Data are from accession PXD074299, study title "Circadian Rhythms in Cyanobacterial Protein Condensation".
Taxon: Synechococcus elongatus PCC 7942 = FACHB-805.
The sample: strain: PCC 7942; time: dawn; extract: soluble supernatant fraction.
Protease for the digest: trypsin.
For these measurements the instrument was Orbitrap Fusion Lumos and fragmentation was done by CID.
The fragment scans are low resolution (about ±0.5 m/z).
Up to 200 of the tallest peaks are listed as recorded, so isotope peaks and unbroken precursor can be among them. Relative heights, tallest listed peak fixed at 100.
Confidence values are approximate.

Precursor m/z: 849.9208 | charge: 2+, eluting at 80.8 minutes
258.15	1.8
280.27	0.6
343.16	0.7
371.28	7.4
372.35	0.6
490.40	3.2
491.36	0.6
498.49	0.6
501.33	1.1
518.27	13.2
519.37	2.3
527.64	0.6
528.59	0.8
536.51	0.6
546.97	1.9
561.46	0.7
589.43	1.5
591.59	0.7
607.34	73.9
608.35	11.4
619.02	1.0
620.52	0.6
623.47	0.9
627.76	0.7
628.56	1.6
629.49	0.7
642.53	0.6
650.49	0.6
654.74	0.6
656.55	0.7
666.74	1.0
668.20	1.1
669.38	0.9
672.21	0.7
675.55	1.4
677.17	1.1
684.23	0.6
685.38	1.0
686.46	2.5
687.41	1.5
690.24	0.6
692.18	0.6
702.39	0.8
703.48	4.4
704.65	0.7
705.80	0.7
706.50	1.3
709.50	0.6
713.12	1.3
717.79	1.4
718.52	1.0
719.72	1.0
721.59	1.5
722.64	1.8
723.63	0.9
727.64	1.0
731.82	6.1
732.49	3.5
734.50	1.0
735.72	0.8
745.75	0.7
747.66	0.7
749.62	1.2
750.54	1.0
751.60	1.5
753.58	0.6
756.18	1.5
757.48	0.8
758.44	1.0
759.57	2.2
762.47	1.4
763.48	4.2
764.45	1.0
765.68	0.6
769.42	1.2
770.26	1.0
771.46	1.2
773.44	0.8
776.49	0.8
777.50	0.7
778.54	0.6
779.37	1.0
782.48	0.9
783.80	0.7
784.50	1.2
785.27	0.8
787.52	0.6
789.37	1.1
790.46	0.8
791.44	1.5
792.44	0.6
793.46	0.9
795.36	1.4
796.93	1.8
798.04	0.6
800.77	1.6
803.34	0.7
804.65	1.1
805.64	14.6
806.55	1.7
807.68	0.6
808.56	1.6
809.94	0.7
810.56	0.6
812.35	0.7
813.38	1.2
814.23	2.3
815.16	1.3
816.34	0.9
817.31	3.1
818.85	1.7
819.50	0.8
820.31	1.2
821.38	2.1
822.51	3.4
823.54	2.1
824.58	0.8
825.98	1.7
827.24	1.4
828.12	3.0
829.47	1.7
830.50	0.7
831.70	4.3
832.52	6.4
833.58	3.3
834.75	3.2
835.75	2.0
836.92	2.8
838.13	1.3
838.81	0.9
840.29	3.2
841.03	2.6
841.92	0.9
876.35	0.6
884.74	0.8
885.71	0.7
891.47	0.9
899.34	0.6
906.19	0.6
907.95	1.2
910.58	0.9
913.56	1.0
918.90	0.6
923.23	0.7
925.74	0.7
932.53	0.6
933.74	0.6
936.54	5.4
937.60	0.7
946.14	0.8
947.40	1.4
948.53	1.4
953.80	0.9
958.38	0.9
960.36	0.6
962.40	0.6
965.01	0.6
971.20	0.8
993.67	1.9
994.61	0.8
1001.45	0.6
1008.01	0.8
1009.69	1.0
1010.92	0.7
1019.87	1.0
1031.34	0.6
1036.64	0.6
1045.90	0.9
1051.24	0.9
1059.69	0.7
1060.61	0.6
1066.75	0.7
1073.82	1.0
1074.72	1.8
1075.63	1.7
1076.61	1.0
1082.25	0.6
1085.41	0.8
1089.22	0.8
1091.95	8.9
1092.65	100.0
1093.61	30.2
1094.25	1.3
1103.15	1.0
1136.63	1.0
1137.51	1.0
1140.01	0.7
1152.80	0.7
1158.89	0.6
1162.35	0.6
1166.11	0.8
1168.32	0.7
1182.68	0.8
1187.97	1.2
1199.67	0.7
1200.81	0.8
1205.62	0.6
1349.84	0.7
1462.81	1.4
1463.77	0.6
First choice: [+229.1629]-TYEQGQGVPC[+57.0215]LFA [99%]
Elemental formula: C73[13C]4H116N17[15N]O23S
Precursor error: -0.9 ppm
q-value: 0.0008
Precursor neutral mass: 1697.827 Da
Peptide ends: one end was not made by the enzyme
Residues whose order the peaks leave open: T1-Q6, G7-V8, P9-A13
Peak annotations: 607.34: y5 | 763.48: y7 +GV | 936.54: b6 | 1092.65: b8 +GV | 841.03: precursor-H2O^2 | 608.35: y5 13C | 764.45: y7 13C | 937.60: b6 13C | 1093.61: b8 13C